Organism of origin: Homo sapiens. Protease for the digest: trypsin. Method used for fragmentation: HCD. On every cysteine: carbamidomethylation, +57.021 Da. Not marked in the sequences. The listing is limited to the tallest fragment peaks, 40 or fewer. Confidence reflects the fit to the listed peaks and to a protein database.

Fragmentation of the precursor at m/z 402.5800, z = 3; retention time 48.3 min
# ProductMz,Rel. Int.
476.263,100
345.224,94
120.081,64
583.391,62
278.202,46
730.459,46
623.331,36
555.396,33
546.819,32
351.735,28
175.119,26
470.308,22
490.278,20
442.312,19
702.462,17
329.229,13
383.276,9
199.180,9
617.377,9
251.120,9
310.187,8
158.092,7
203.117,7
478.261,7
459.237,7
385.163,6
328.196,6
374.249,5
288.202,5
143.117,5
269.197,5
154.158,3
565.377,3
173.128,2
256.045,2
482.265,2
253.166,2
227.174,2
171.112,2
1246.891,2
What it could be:
- LIRSIFMGLR: very likely, 90%
Calculated mass: 1204.7114 Da | Error: +5.6 ppm | Backbone bonds with an ion: 9 of 9 | Organism: Homo sapiens | Order not shown by the fragments: none
Annotated peaks: [(175.119, "y1"), (288.202, "y2"), (345.224, "y3"), (476.263, "y4"), (623.331, "y5"), (490.278, "y8 2+"), (546.819, "y9 2+"), (227.174, "b2"), (383.276, "b3"), (470.308, "b4"), (583.391, "b5"), (730.459, "b6"), (158.092, "y1-NH3"), (328.196, "y3-NH3"), (459.237, "y4-NH3"), (565.377, "b5-H2O"), (199.180, "a2"), (442.312, "a4"), (555.396, "a5"), (702.462, "a6"), (143.117, "GL-CO internal"), (171.112, "GL internal"), (120.081, "F immonium")]